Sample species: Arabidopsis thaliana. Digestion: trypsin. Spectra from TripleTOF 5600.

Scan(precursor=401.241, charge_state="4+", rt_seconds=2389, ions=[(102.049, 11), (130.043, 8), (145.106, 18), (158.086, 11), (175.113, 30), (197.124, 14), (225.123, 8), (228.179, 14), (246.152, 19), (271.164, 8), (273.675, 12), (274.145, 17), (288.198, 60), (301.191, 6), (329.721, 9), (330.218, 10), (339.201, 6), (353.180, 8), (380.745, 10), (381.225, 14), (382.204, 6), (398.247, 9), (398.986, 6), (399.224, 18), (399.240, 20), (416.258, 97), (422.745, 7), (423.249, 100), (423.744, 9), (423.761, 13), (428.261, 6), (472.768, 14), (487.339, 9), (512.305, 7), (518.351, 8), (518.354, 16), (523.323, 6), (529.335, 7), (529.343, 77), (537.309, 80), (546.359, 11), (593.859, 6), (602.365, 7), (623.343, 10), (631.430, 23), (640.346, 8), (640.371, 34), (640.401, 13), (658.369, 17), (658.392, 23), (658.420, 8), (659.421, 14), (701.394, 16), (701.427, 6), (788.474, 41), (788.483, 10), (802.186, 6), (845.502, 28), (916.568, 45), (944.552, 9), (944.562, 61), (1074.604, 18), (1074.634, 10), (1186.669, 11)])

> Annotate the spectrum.
  288.20 y2
  416.26 y3
  529.34 y4
  658.39 y5
  274.15 b1
  546.36 b2
  273.68 b2^2+
  659.42 b3
  330.22 b3^2+
  788.47 b4
  845.50 b5
  423.25 b5^2+
  944.56 b6
  537.31 b7^2+
  1186.67 b8
  593.86 b8^2+
  398.25 y3-H2O
  399.24 y3-NH3
  640.37 y5-H2O
  399.22 y7-NH3^2+
  246.15 a1
  518.35 a2
  631.43 a3
  916.57 a6

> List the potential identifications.
(+144.10)-EK(+144.10)IEGVELQLR - very high, 99%

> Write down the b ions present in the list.
b1, b2, b3, b4, b5, b6, b7 and b8.

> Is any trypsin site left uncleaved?
Missed cleavages: 1; C-terminal to K2.

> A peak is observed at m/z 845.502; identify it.
The ion observed at m/z 845.502 is b5. It represents the first 5 residues (EKIEG), charge 1+.

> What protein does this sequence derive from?
Transmembrane emp24 domain-containing protein p24delta5 (At1g21900, Q8RWM6), residues 140 to 150; the same sequence is also encoded elsewhere (other genes: 1).